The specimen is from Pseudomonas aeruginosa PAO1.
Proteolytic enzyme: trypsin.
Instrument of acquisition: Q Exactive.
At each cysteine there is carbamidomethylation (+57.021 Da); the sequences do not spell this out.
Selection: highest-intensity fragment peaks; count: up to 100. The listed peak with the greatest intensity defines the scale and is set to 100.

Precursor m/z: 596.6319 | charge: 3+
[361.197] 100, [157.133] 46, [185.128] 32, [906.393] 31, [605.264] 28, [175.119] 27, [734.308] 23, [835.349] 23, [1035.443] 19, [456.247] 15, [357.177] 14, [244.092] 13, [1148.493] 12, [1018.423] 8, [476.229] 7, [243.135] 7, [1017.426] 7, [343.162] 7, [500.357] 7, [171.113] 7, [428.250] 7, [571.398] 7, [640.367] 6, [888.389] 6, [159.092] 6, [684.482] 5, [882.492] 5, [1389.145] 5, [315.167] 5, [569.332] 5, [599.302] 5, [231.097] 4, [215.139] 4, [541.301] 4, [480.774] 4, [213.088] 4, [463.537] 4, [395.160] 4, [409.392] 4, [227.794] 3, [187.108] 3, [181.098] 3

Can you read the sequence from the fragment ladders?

The 3+ precursor ion, m/z 596.6319, has neutral mass 1786.874 Da.

y series, read from the C-terminus, starting from water plus a proton (19.018):
y1 175.119: +156.101 = R
y2 361.197: +186.078 = W
y3 476.229: +115.032 = D
y4 605.264: +129.035 = E
y5 734.308: +129.044 = E
y6 835.349: +101.041 = T
y7 906.393: +71.044 = A
y8 1035.443: +129.050 = E
MH+ minus the last y ion: 752.44 = a gap, not read here

We read the b series from the N-terminus, starting from a proton (1.007):
b2 185.128: +184.121 = a gap that could be A + L/I
b ion 541.301: +356.173 = a gap, not read here
b ion 640.367: +99.066 = V
b ion 882.492: +242.125 = a gap that could be E + L/I, or K + N

b 640.367 plus y 1035.443 differs from the neutral mass plus two protons by 113.08 = L/I

Result: (184.121 Da)(356.173 Da)VLEATEEDWR, incomplete where a mass is shown. Any L could be I.

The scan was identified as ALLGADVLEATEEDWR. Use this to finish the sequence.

184.121 Da is AL, whose residues add up to 184.121.
356.173 Da is LGAD, whose residues add up to 356.170.
Peptide mass: 1786.874 Da (calculated).

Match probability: 0.99
Marked peaks: 175.119 -> y1+, 361.197 -> y2+, 476.229 -> y3+, 605.264 -> y4+, 734.308 -> y5+, 835.349 -> y6+, 906.393 -> y7+, 1035.443 -> y8+, 185.128 -> b2+, 541.301 -> b6+, 640.367 -> b7+, 882.492 -> b9+, 888.389 -> y7-H2O+, 1017.426 -> y8-H2O+, 1018.423 -> y8-NH3+, 157.133 -> a2+, 171.113 -> internal-LG, 213.088 -> internal-TE-H2O, 215.139 -> internal-LE-CO, 231.097 -> internal-TE, 243.135 -> internal-LE, 244.092 -> internal-GAD, 343.162 -> internal-GADV, 357.177 -> internal-LGAD, 159.092 -> immonium W